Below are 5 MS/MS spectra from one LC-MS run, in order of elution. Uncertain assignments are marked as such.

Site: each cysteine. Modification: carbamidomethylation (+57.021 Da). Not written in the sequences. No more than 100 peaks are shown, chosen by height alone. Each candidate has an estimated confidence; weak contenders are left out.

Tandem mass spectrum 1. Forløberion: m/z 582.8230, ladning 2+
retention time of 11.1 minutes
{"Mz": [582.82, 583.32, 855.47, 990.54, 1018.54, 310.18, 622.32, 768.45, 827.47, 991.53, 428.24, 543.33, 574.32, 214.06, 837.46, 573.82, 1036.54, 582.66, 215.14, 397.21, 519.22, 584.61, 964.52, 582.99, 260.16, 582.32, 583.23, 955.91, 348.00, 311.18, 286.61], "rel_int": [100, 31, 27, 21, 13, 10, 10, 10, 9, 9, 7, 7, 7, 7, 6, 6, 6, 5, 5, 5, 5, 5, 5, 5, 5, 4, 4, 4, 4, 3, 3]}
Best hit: K[+72.0211]SVRPGASYK (moderate)
Identified fragments: a2 260.16, y2 310.18, y2 M+1 311.18, y3 397.21, b8 2+ 428.24, b4 543.33, precursor-H2O 2+ 573.82, precursor-NH3 2+ 574.32, precursor 2+ 582.82, precursor 2+ M+1 583.32, y6 622.32, b7 768.45, a8 827.47, b8-H2O 837.46, b8 855.47, y9 964.52, a9 990.54, b9 1018.54

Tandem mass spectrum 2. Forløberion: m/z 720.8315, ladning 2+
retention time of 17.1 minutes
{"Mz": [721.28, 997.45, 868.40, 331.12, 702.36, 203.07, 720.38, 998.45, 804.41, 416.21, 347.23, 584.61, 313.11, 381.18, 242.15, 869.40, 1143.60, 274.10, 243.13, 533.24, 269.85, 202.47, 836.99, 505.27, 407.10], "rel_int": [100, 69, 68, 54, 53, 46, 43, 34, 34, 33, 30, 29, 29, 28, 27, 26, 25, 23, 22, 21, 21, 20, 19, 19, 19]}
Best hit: SDAGLESDTAM[+15.9949]K[+72.0211]K (moderate)
Identified fragments: b2 203.07, internal AGL 242.15, internal LE 243.13, b3 274.10, b4-H2O 313.11, b4 331.12, y2 347.23, y7-CH4SO 804.41, y7 868.40, y7 M+1 869.40, y8 997.45, y8 M+1 998.45

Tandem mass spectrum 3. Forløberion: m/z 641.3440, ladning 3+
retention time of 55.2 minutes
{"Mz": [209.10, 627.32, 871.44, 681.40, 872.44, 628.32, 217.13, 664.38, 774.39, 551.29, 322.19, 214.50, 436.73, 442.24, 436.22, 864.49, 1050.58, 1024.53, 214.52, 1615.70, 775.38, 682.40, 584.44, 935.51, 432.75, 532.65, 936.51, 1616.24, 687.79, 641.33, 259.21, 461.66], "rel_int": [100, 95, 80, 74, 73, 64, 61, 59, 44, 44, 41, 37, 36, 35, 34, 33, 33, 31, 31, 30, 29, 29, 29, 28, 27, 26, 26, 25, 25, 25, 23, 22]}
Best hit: AHLGTALK[+72.0211]ANPFGGASHAK as its M+2 isotope (strong)
Identified fragments: b2 209.10, b3 322.19, b8 2+ 432.75, y9 2+ 436.22, y9 2+ M+1 436.73, y4 442.24, b6 551.29, y7 627.32, y7 M+1 628.32, b7 664.38, y8 774.39, b8 864.49, y9 871.44, y9 M+1 872.44

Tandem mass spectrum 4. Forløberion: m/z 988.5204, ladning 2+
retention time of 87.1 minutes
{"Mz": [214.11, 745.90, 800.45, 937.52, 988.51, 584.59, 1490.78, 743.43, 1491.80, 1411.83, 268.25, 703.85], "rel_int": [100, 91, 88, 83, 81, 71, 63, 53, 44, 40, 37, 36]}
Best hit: VGIDTPDIDIHGPEGK[+72.0211]LK (very weak)
Identified fragments: y6 743.43, y13 2+ 745.90, y7 800.45, y8 937.52, y13 1490.78

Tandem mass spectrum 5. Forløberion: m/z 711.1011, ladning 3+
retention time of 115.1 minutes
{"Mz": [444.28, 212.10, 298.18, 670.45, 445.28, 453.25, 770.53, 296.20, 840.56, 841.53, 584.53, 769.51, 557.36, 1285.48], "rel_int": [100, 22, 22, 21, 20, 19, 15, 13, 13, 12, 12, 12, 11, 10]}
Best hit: VTIAQGGVLPNIQAVLLPK[+72.0211]K (weak)
Identified fragments: internal PN 212.10, b3-H2O 296.20, y3 444.28, y3 M+1 445.28, internal PNIQ 453.25, y4 557.36, y5 670.45, y6 769.51, y7 840.56

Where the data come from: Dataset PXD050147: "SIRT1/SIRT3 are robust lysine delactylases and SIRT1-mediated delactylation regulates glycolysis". The biological source of the sample is Homo sapiens. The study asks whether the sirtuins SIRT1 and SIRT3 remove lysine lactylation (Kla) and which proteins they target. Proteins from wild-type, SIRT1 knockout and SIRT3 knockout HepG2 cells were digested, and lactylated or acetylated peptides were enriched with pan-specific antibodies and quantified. The sample: strain: HepG2; material: cells; health: hepatoblastoma; genotype: wild type; extract: lysine lactylation peptide enrichment (pan anti-Kla). Proteins were digested with trypsin. The measurements used Q Exactive HF as the mass spectrometer and HCD for fragmentation.